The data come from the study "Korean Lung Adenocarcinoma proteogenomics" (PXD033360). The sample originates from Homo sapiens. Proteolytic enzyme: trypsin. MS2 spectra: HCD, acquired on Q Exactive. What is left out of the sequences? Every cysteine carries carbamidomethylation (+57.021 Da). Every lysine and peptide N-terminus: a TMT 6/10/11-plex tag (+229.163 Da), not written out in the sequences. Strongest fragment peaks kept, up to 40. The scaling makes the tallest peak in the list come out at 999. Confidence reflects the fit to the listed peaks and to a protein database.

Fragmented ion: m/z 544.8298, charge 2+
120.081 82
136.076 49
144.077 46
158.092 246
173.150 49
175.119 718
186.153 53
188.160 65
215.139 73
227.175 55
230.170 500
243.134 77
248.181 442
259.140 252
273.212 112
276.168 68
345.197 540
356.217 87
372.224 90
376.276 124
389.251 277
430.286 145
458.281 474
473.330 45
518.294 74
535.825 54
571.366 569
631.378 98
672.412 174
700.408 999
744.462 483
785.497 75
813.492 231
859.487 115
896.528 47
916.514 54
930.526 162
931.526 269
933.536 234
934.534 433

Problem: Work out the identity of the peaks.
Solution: 700.408: b4, 175.119: y1, 571.366: b3, 345.197: b1, 230.170: cleaved tag, 744.462: y6, 458.281: b2, 389.251: y3, 259.140: y2-NH3, 158.092: y1-NH3, 813.492: b5, 672.412: a4, 430.286: a2, 631.378: y5, 372.224: y3-NH3, 356.217: int LLE, 243.134: int LE, 785.497: a5, 518.294: y4, 215.139: int LT, 276.168: y2, 227.175: int LL, 535.825: p-H2O^2+, 896.528: b6-H2O

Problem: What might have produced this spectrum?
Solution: DLLELTR [firm]

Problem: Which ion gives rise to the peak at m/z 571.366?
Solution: The annotation at m/z 571.366 is b3, which stands for the first 3 residues (DLL), charge 1+.

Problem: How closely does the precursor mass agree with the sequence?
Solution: m/z calculated: 544.8293. Resulting error: +0.9 ppm.